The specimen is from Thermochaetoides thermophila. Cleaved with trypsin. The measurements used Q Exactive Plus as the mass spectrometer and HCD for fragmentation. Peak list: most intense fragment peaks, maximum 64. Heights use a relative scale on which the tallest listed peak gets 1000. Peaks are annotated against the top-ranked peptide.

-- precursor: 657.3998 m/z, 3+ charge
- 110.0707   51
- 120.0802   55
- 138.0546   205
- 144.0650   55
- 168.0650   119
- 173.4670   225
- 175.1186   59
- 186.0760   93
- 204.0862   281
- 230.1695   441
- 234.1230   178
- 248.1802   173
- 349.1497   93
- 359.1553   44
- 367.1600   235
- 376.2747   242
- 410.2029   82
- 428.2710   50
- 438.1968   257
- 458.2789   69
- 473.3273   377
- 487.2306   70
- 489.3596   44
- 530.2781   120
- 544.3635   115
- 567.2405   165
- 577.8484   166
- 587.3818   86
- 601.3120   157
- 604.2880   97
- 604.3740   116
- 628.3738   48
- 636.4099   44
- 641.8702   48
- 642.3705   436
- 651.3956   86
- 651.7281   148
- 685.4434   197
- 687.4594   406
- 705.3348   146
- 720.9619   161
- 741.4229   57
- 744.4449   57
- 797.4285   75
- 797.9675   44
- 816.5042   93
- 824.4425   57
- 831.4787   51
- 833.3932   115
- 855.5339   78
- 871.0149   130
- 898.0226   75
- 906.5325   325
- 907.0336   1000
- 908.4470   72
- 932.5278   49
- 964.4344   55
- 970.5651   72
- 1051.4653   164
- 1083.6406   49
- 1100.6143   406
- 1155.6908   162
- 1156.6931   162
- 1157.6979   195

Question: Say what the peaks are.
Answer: 376.2747 = y1; 489.3596 = y2; 687.4594 = y4; 816.5042 = y5; 587.3818 = y6^2+; 685.4434 = y8^2+; 720.9619 = y9^2+; 530.2781 = b3; 601.3120 = b4; 797.4285 = b6; 577.8484 = b7^2+; 642.3705 = b8^2+; 741.4229 = b10^2+; 797.9675 = b11^2+; 651.3956 = p-H2O^3+; 651.7281 = p-NH3^3+; 230.1695 = cleaved tag

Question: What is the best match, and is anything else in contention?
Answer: [+229.1629]-GNEAPVK[+229.1629]EPTLK[+229.1629]
Confidence in the match: confident

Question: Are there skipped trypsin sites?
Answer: 1 in total, after K7.